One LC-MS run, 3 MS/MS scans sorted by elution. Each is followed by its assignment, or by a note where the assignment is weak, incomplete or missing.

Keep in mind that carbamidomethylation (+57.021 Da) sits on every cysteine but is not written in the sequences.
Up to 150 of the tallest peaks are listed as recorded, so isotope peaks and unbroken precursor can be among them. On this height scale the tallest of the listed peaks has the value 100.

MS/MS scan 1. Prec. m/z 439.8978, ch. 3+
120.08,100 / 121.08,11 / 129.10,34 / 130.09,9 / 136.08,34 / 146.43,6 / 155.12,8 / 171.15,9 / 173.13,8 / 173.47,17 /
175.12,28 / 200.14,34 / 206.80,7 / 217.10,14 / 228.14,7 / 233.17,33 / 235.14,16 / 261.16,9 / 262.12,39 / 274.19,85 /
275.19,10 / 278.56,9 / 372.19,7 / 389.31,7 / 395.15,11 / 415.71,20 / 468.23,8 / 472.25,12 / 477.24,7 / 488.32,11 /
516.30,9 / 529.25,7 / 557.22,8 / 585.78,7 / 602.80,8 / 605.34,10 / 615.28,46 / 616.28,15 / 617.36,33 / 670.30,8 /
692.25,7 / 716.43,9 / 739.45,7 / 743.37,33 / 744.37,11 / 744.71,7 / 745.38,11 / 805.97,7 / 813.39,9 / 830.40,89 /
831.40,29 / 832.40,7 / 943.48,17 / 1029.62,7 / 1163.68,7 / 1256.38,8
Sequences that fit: {"LFNLSKED(-h2o)DVR": 0.40, "LFNLSKEDD(-h2o)VR": 0.40, "LFNLSKE(-h2o)DDVR": 0.05}
Positional isomers that this scan does not fully resolve.
Fragment ions for the leading candidate: y(1) = 175.12; y(2) = 274.19; y(5) = 615.28; y(6) = 743.37; y(6)++ = 372.19; y(7) = 830.40; y(7)++ = 415.71; y(8) = 943.48; y(8)++ = 472.25; y(10)++ = 602.80; b(2) = 261.16; a(2) = 233.17; int NL-CO = 200.14; int NL = 228.14; int FN = 262.12; imm(F) = 120.08; imm(F) isotope = 121.08; y(2) isotope = 275.19; y(5) isotope = 616.28; y(6) isotope = 744.37; y(6) 2nd isotope = 745.38; y(7) isotope = 831.40; y(7) 2nd isotope = 832.40

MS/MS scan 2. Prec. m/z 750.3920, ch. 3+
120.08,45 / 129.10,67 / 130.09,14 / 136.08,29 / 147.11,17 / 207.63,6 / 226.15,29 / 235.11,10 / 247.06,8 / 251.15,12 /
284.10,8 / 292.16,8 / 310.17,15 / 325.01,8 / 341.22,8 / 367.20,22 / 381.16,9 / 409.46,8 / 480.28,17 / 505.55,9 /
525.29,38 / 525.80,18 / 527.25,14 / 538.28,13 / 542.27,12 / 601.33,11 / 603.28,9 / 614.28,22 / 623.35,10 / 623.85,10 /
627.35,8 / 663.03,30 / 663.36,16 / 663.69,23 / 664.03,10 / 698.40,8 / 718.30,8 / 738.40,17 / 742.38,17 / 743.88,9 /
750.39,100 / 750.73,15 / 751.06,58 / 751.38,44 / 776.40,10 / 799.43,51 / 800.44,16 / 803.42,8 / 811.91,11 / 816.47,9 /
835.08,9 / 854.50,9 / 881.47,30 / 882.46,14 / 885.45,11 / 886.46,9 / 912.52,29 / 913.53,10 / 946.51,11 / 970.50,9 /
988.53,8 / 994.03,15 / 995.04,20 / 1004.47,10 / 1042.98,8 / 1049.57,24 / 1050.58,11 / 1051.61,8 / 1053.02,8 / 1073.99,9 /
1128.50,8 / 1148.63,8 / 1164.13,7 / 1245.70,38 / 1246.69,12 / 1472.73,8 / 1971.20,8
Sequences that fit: {"(fo)-SFPKDDASKPVHLTAFLGYK": 0.60, "S(fo)FPKDDASKPVHLTAFLGYK": 0.10}
Positional isomers that this scan does not fully resolve.
Fragment ions for the leading candidate: y(1) = 147.11; y(2) = 310.17; y(3) = 367.20; y(4) = 480.28; y(5) = 627.35; y(6) = 698.40; y(7) = 799.43; y(8) = 912.52; y(9) = 1049.57; y(9)++ = 525.29; y(10) = 1148.63; y(11) = 1245.70; y(11)++ = 623.35; y(16)++ = 881.47; y(18)++ = 994.03; y(18)+++ = 663.03; b(5) = 603.28; b(6) = 718.30; b(9) = 1004.47; b(14)++ = 776.40; b(15)++ = 811.91; b(16)++ = 885.45; b(18)++ = 970.50; y(1)-H2O = 129.10; y(1)-NH3 = 130.09; y(2)-H2O = 292.16; b(10)-H2O++ = 542.27; a(2) = 235.11; prec+++ = 750.39; int PK = 226.15; int HL = 251.15; int PKDDAS = 614.28; imm(F) = 120.08; imm(Y) = 136.08; y(9)++ isotope = 525.80; y(11)++ isotope = 623.85; y(18)+++ isotope = 663.36; y(18)+++ 2nd isotope = 663.69; y(18)+++ 3rd isotope = 664.03; prec+++ isotope = 750.73; y(8) isotope = 913.53; y(9) isotope = 1050.58

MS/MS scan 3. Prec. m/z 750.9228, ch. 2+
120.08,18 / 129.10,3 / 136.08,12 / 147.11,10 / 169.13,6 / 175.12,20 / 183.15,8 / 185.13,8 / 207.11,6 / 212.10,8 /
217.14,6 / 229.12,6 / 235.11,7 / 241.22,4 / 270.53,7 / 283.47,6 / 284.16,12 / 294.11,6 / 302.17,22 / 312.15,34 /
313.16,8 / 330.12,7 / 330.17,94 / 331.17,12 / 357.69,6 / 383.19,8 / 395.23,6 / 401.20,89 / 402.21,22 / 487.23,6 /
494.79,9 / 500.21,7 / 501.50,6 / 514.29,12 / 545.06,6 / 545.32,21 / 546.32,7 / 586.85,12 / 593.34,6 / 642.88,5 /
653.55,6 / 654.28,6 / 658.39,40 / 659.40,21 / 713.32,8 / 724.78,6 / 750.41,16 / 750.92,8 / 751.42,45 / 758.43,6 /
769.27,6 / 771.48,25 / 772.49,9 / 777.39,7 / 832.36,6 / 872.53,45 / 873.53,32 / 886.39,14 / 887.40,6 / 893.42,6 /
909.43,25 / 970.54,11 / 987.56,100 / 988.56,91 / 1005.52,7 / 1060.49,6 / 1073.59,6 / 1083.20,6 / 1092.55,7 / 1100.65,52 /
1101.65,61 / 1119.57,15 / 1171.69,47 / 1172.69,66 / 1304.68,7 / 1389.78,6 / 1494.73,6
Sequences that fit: {"(fo)-TSIAIDTIINQKR": 0.85}
Formula: C64H113N19O22
Backbone bonds with an ion: 9 of 12
Fragment ions: y(1) = 175.12; y(4) = 545.32; y(5) = 658.39; y(6) = 771.48; y(7) = 872.53; y(8) = 987.56; y(9) = 1100.65; y(10) = 1171.69; y(11)++ = 642.88; b(3) = 330.17; b(4) = 401.20; b(5) = 514.29; y(8)-NH3 = 970.54; b(3)-H2O = 312.15; b(4)-H2O = 383.19; a(3) = 302.17; int IA = 185.13; int ID = 229.12; b(3)-H2O isotope = 313.16; b(3) isotope = 331.17; b(4) isotope = 402.21; y(4) isotope = 546.32; y(5) isotope = 659.40; y(6) isotope = 772.49; y(7) isotope = 873.53; y(8) isotope = 988.56; y(9) isotope = 1101.65

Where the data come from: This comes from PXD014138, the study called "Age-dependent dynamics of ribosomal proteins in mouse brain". The sample is from Mus musculus. Recorded for this sample: strain: CD-1 IGS. The peptides result from digestion with trypsin. The measurements were made on Orbitrap Fusion.